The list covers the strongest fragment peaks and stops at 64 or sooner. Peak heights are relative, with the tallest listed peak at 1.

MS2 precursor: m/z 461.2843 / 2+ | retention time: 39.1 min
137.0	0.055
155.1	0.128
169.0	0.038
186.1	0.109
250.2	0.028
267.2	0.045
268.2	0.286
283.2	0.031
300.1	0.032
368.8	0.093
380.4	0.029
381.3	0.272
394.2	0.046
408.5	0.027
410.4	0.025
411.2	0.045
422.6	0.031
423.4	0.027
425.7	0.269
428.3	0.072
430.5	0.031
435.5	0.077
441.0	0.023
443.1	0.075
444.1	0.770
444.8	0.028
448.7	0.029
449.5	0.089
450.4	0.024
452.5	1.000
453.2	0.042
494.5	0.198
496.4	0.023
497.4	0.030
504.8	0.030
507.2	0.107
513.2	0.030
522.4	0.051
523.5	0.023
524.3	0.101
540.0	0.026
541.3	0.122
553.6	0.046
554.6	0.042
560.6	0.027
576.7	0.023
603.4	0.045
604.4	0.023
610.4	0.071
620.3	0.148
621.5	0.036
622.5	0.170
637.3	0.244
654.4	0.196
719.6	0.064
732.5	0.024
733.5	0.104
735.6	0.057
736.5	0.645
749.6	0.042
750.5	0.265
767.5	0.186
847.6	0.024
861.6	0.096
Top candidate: ANNQIILK[+8.0142] - very high
PTMs: a heavy SILAC label on K8
Cleavages seen: 7 of 7
Taxon: Staphylococcus aureus
Observed mass: 920.554 Da
Residues whose order the peaks leave open: none
Annotation: 452.5 -> prec-H2O++ | 736.5 -> y6 | 268.2 -> y2 | 381.3 -> y3 | 425.7 -> y7++ | 750.5 -> b7-NH3 | 494.5 -> y4 | 654.4 -> b6 | 767.5 -> b7 | 622.5 -> y5 | 155.1 -> y1 | 541.3 -> b5 | 186.1 -> b2 | 524.3 -> b5-NH3 | 368.8 -> y6++ | 428.3 -> b4 | 411.2 -> b4-NH3 | 300.1 -> b3 | 283.2 -> b3-NH3 | 250.2 -> y2-H2O

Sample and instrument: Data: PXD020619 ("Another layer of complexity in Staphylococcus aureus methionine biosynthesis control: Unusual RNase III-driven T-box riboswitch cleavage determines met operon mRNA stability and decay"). Sample species: Staphylococcus aureus subsp. aureus str. Newman. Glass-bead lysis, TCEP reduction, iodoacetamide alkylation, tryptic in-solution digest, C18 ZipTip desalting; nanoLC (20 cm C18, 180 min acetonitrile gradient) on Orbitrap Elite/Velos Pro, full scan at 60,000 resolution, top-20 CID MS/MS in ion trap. Proteins were subjected to digestion with trypsin. MS/MS fragmentation: CID. Fragment masses are of low resolution, good to about 0.5 m/z.